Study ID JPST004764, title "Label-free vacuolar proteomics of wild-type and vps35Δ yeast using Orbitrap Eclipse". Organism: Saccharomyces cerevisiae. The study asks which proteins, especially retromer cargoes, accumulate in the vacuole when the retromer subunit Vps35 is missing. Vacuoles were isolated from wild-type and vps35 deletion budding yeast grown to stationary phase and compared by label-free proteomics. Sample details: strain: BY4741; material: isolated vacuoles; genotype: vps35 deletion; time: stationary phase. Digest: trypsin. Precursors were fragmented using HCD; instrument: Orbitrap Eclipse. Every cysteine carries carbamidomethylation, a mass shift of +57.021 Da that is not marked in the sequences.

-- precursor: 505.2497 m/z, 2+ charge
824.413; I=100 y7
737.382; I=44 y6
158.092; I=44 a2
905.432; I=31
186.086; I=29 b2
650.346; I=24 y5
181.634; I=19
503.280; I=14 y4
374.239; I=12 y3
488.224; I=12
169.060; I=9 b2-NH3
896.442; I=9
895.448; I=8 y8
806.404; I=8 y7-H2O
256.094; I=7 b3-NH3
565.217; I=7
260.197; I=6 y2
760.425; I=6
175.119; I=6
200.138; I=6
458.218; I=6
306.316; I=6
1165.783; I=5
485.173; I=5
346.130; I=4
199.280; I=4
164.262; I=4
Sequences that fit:
1) NASSFENIK (almost certain, 99%)
Modifications: none
Calculated monoisotopic mass: 1008.4876 Da
Cleavages seen: 7 of 8
Neutral mass: 1008.485 Da
Specificity: one end was not made by the enzyme